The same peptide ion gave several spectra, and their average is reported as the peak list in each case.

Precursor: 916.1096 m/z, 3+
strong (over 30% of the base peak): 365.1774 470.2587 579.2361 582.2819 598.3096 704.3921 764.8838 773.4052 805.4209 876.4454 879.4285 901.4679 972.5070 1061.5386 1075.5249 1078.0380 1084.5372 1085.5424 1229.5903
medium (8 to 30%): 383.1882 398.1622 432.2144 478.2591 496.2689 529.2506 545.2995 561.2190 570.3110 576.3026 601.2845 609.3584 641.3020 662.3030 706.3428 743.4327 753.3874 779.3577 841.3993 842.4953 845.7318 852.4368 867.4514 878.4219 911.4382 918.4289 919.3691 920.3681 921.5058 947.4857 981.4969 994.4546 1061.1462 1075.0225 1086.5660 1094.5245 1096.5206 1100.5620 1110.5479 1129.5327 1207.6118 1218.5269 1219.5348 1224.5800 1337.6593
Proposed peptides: {"ENTAYPGGEWLPGAELNAAVNC[Carbamidomethyl]LTAK": "probable, 90%"}
Mods: carbamidomethylation on C22
Elemental formula: C120H184N32O40S
Explained intensity: 29%
Order taken from the database: E1-Y5, P6-E9, W10-L11, P12-L16, N21-K26
Peak identities: {"706.3428": "y6", "805.4209": "y7", "876.4454": "y8", "947.4857": "y9", "1061.5386": "y10", "764.8838": "y15^2", "1084.5372": "y21^2", "579.2361": "b5", "919.3691": "b9", "1218.5269": "b11", "1075.5249": "y21-18^2", "398.1622": "b4-18", "561.2190": "b5-18", "582.2819": "int PGAELN", "1219.5348": "b11 isotope"}

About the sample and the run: Sample source (organism): Zea mays. Method used for fragmentation: CID.